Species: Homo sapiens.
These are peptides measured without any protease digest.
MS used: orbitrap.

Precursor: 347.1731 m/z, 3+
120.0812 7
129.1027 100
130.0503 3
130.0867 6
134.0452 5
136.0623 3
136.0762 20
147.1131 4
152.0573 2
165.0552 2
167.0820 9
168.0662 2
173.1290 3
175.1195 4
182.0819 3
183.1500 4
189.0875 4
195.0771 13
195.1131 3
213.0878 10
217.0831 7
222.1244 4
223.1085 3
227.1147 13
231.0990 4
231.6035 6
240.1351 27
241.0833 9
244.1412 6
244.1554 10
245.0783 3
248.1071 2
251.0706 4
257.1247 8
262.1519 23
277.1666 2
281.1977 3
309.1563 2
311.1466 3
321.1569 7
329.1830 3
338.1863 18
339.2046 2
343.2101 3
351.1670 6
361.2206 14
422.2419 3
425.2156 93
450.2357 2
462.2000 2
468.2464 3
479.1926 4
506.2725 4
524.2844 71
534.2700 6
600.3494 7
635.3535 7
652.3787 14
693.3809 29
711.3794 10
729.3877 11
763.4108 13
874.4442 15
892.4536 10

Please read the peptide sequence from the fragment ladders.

Taking the precursor at m/z 347.1731 with its charge of 3+, we get a neutral mass of 1038.497 Da.

y series, C-terminal end first, starting from the mass of water plus a proton (19.018):
y1 182.0819: +163.0641 = Y
y2 338.1863: +156.1044 = R
y3 425.2156: +87.0293 = S
y4 524.2844: +99.0688 = V
y5 652.3787: +128.0943 = K
The gap from the last y ion to the whole peptide (MH+) is 387.13, which corresponds to a gap, not read here

What the steps support is [gap 387.13]KVSRY; they leave the rest open.

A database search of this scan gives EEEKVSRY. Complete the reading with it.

Gap 387.13 -> EEE (387.128)
The whole peptide comes to 1038.498 Da, against 1038.497 measured.

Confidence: 99%
Ions assigned: 182.0819 y(1) | 338.1863 y(2) | 425.2156 y(3) | 524.2844 y(4) | 652.3787 y(5) | 321.1569 y(2)-NH3 | 506.2725 y(4)-H2O | 635.3535 y(5)-NH3 | 763.4108 y(6)-H2O | 892.4536 y(7)-H2O | 241.0833 b(2)-H2O | 231.0990 a(2) | 343.2101 int(VSR) | 136.0762 imm(Y)